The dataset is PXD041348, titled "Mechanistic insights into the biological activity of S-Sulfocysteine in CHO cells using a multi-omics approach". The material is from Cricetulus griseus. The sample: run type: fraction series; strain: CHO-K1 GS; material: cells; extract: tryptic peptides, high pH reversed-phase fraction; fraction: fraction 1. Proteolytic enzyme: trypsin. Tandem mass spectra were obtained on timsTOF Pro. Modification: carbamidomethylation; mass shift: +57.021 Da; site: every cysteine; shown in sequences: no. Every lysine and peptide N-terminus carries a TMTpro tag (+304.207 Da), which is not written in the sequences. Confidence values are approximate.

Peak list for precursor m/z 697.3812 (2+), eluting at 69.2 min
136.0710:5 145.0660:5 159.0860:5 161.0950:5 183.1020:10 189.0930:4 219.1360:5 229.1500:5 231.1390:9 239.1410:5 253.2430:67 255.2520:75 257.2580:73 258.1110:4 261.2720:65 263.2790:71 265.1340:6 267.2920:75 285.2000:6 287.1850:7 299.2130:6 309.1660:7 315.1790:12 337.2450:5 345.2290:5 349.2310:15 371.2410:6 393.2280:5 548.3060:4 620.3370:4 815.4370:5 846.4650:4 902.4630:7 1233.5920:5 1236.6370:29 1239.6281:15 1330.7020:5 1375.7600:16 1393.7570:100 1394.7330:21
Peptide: QDILTQESR
Reliability: about even, 60%
Observed mass: 1392.748 Da
Fragment ions:
136.0710 5 unassigned
145.0660 5 unassigned
159.0860 5 unassigned
161.0950 5 unassigned
183.1020 10 unassigned
189.0930 4 unassigned
219.1360 5 unassigned
229.1500 5 unassigned
231.1390 9 unassigned
239.1410 5 unassigned
253.2430 67 unassigned
255.2520 75 unassigned
257.2580 73 unassigned
258.1110 4 unassigned
261.2720 65 unassigned
263.2790 71 unassigned
265.1340 6 unassigned
267.2920 75 unassigned
285.2000 6 unassigned
287.1850 7 unassigned
299.2130 6 unassigned
309.1660 7 unassigned
315.1790 12 unassigned
337.2450 5 unassigned
345.2290 5 unassigned
349.2310 15 unassigned
371.2410 6 unassigned
393.2280 5 unassigned
548.3060 4 b2
620.3370 4 unassigned
815.4370 5 unassigned
846.4650 4 y7
902.4630 7 unassigned
1233.5920 5 unassigned
1236.6370 29 unassigned
1239.6281 15 unassigned
1330.7020 5 unassigned
1375.7600 16 unassigned
1393.7570 100 precursor
1394.7330 21 unassigned